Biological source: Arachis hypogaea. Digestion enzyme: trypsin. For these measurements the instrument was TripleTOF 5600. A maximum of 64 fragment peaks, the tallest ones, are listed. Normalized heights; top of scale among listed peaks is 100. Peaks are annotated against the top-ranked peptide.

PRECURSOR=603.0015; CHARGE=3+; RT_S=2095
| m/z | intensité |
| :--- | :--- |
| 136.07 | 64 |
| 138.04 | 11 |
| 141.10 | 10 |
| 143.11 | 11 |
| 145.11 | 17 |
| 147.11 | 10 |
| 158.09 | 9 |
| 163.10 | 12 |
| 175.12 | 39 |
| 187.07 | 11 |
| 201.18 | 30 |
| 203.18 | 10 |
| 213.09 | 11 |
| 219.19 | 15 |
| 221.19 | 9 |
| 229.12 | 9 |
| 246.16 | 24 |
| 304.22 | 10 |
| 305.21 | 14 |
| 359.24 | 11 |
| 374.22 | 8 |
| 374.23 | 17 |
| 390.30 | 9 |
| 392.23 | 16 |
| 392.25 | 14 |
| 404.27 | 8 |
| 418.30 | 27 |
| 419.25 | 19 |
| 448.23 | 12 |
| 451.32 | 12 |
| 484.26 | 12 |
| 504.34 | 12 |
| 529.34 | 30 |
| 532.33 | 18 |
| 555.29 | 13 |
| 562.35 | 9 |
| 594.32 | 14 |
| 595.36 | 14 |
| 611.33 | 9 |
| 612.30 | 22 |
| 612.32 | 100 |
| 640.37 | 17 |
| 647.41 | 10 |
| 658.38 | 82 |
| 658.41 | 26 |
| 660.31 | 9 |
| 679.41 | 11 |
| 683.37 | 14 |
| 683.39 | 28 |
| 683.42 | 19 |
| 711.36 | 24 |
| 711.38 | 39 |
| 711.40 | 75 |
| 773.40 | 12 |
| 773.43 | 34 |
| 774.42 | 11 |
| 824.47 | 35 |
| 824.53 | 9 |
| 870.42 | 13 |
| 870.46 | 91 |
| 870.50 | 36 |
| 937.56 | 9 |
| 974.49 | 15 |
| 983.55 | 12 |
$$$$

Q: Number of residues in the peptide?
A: Its length is 14 residues.

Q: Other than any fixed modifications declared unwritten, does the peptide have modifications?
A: Yes, list an iTRAQ 8-plex tag on the N-terminus and deamidation on Q9.

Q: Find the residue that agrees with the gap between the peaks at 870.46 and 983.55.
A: With a residue mass of 113.08, leucine or isoleucine (L/I) matches the gap of 113.09.

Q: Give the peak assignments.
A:
| m/z | ion |
|---|---|
| 136.07 | imm(Y) |
| 158.09 | y(1)-NH3 |
| 175.12 | y(1) |
| 213.09 | int(PD) |
| 305.21 | cleaved tag |
| 359.24 | y(3) |
| 392.25 | b(1) |
| 529.34 | y(5) |
| 594.32 | b(3)-H2O |
| 612.32 | b(3) |
| 658.38 | y(6) |
| 711.40 | b(4) |
| 773.43 | y(7) |
| 824.47 | b(5) |
| 870.46 | y(8) |
| 937.56 | b(6) |
| 983.55 | y(9) |

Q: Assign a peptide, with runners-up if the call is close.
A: (itraq8)-SYGVLIPDQ(deam)GIALR - almost certain

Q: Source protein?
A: thioredoxin-dependent peroxiredoxin (Ahy_A02g005667, A0A445E7Y2), residues 184 to 197; the same sequence is also encoded elsewhere (other genes: 2).

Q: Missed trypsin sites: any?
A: Missed sites: 0.

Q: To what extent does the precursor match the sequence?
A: Error -20.3 ppm vs. calculated m/z 603.0137.

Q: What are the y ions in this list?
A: y1, y3, y5, y6, y7, y8 and y9.